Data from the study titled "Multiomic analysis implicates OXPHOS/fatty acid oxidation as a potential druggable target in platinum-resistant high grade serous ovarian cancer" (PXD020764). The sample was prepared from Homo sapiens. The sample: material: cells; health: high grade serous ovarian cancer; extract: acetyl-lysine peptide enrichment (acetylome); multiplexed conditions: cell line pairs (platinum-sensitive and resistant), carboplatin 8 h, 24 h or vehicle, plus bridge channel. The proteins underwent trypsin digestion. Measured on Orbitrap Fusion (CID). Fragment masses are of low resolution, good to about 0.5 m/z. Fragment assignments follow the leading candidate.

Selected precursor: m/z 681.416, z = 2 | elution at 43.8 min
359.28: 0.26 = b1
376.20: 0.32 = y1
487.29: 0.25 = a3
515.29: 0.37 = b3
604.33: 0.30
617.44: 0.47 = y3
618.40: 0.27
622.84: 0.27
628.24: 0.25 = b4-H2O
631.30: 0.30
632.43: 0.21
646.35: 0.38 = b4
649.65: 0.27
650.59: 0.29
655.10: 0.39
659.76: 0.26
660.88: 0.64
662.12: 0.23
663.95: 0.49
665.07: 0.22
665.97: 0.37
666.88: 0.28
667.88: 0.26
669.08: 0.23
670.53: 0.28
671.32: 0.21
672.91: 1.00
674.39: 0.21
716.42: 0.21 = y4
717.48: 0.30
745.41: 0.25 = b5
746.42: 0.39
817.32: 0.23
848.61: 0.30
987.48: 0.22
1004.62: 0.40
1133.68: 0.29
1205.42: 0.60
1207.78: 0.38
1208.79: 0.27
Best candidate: (+229.16)-EGVMVAK(+42.01)K(+229.16) (prob. 0.99)
Formula: C55[13C]8H110N12[15N]2O16S
Theoretical neutral mass: 1360.8154 Da
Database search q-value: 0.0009
Residues whose order the peaks leave open: G2-V3, A6-K7